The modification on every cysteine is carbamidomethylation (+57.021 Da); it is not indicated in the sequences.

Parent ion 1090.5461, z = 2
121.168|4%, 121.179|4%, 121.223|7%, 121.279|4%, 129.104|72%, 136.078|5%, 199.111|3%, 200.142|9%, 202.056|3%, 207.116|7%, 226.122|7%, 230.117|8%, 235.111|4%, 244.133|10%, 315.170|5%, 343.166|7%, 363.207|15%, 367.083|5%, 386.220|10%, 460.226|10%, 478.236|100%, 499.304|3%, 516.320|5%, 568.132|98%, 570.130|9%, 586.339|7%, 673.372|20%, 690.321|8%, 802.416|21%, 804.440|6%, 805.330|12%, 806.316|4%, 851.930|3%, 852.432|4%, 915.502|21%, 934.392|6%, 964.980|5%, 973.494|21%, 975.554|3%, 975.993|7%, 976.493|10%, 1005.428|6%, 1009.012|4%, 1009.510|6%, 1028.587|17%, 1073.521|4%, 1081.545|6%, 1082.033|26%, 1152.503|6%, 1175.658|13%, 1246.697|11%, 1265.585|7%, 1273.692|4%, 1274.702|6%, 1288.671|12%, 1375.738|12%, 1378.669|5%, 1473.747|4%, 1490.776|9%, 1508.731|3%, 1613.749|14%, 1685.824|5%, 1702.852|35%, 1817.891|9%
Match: YAKDPDDEAFLLESSIRPN, 99%
PTMs: none; Elemental formula: C96H146N24O34; Precursor mass error: +15.7 ppm
Fragment annotation: 230.117 -> y2 | 386.220 -> y3 | 499.304 -> y4 | 586.339 -> y5 | 673.372 -> y6 | 802.416 -> y7 | 915.502 -> y8 | 1028.587 -> y9 | 1175.658 -> y10 | 1246.697 -> y11 | 1375.738 -> y12 | 1490.776 -> y13 | 1702.852 -> y15 | 851.930 -> y15++ | 1817.891 -> y16 | 973.494 -> y17++ | 1009.012 -> y18++ | 235.111 -> b2 | 363.207 -> b3 | 478.236 -> b4 | 690.321 -> b6 | 934.392 -> b8 | 1005.428 -> b9 | 1152.503 -> b10 | 1265.585 -> b11 | 1378.669 -> b12 | 975.993 -> b17++ | 1473.747 -> y13-NH3 | 1685.824 -> y15-NH3 | 964.980 -> y17-NH3++ | 460.226 -> b4-H2O | 207.116 -> a2 | 1081.545 -> p-H2O++ | 1082.033 -> p-NH3++ | 200.142 -> internal AK | 244.133 -> internal KD | 315.170 -> internal AKD | 136.078 -> Imm-Y | 852.432 -> y15++ isotope | 976.493 -> b17++ isotope | 1009.510 -> y18++ isotope

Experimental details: Conditions of this sample: material: bacterial cells; medium: meat simulation medium; time: exponential growth phase. Cleavage enzyme: trypsin. Which instrument and fragmentation? Q Exactive HF-X and HCD.